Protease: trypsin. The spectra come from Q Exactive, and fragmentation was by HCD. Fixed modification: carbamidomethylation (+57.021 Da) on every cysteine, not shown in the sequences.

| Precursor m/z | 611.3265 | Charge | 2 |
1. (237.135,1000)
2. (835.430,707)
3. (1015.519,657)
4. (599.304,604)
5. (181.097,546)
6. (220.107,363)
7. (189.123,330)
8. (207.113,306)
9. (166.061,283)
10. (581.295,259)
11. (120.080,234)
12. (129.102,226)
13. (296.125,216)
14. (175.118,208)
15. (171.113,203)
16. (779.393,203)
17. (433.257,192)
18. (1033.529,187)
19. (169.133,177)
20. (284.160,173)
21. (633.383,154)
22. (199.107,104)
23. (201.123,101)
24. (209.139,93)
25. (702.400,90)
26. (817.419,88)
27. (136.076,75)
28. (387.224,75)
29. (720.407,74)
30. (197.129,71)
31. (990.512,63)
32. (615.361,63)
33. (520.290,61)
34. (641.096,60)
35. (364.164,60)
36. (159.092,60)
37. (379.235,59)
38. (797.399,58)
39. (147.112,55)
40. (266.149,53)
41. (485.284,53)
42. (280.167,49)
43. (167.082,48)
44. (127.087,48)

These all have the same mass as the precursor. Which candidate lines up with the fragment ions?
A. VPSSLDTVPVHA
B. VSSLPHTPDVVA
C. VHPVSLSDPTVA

C.

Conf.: 0.99
Assigned peaks: 237.135: b2, 835.430: b8, 1015.519: b10-H2O, 599.304: int PVSLSD, 181.097: int PT-H2O, 189.123: y2, 171.113: y2-H2O, 433.257: b4, 1033.529: b10, 169.133: int PV-CO, 284.160: int PVS, 633.383: b6, 199.107: int PT, 201.123: int SL, 209.139: a2, 702.400: b7-H2O, 817.419: b8-H2O, 387.224: y4, 720.407: b7, 197.129: int PV, 615.361: b6-H2O, 520.290: b5, 266.149: int PVS-H2O